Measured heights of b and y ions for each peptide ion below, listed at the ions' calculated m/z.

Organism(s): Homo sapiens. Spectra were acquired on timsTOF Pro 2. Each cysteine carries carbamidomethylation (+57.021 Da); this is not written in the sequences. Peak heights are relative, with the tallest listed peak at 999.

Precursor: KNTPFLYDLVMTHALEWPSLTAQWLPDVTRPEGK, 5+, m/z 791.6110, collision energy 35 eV
344.193 548 b3
351.203 416 b6^2
430.230 673 y4
432.734 638 b7^2
499.767 715 y9^2
556.309 999 y10^2
588.314 708 b5
596.324 839 b10^2
649.349 611 y11^2
701.398 770 b6
712.368 62 b12^2
713.378 930 y12^2
748.896 736 y13^2
780.898 416 b13^2
786.447 395 y7
799.420 389 y14^2
855.962 631 y15^2
864.461 659 b7
872.958 819 b15^2
901.474 784 y8
937.479 680 b16^2
948.005 638 y17^2
979.488 402 b8
998.527 777 y9
1030.519 590 b17^2
1041.044 680 y18^2
1092.572 527 b9
1111.611 389 y10
1122.562 444 b19^2
1179.104 423 b20^2
1265.146 312 b22^2
1266.156 361 y22^2

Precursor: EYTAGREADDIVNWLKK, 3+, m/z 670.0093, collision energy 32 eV
275.208 125 y2
287.689 121 y4^2
293.113 249 b2
344.711 95 y5^2
388.292 196 y3
394.161 145 b3
394.245 189 y6^2
450.787 114 y7^2
465.198 49 b4
497.217 88 b9^2
508.300 375 y8^2
554.731 203 b10^2
565.814 77 y9^2
574.371 205 y4
601.332 79 y10^2
611.273 74 b11^2
660.807 89 b12^2
665.854 56 y11^2
678.321 70 b6
688.414 618 y5
717.828 82 b13^2
743.904 64 y12^2
772.415 276 y13^2
787.482 435 y6
807.363 83 b7
807.934 311 y14^2
810.868 69 b14^2
858.457 999 y15^2
867.410 125 b15^2
878.400 67 b8
900.567 109 y7
931.458 125 b16^2
939.989 181 y16^2
993.427 53 b9
1015.594 97 y8
1108.454 209 b10
1130.620 50 y9
1201.658 45 y10
1221.538 145 b11
1320.607 67 b12
1330.700 89 y11
1434.650 67 b13

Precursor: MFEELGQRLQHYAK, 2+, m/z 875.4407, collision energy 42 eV
381.213 999 y3
408.159 506 b3
518.272 461 y4
537.201 291 b4
646.331 626 y5
650.285 600 b5
915.516 936 y7
991.467 664 b8
1043.574 417 y8
1100.596 329 y9
1104.551 228 b9
1213.680 512 y10
1232.609 639 b10
1342.723 209 y11
1369.668 278 b11